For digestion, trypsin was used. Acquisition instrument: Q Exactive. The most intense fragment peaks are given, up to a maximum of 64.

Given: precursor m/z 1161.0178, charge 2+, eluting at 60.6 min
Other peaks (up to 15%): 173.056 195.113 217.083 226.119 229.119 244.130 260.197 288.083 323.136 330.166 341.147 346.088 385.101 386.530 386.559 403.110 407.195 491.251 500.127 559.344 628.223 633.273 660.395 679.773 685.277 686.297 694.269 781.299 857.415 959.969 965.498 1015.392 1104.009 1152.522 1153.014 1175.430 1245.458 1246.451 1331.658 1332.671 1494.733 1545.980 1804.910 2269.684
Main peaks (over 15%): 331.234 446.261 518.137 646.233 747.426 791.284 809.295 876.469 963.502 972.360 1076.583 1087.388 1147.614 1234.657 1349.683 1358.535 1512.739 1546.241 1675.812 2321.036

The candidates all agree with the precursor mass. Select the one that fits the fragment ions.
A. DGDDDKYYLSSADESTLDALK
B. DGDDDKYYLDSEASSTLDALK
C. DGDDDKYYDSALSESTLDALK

The answer is C.

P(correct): 0.99
Annotation: {"y2": 260.197, "y3": 331.234, "y4": 446.261, "y5": 559.344, "y6": 660.395, "y7": 747.426, "y8": 876.469, "y9": 963.502, "y10": 1076.583, "y11": 1147.614, "y12": 1234.657, "y13": 1349.683, "y14": 1512.739, "y15": 1675.812, "y17²⁺": 959.969, "b2": 173.056, "b3": 288.083, "b4": 403.110, "b5": 518.137, "b6": 646.233, "b7": 809.295, "b8": 972.360, "b9": 1087.388, "b11": 1245.458, "b12": 1358.535, "b12²⁺": 679.773, "y14-H2O": 1494.733, "b4-H2O": 385.101, "b5-H2O": 500.127, "b6-H2O": 628.223, "b7-H2O": 791.284, "a7": 781.299, "parent": 2321.036, "int(SE)": 217.083, "int(LD)": 229.119, "int(DK)": 244.130, "int(LSE)": 330.166, "int(DDD)": 346.088, "int(DKY)": 407.195, "b11 13C": 1246.451}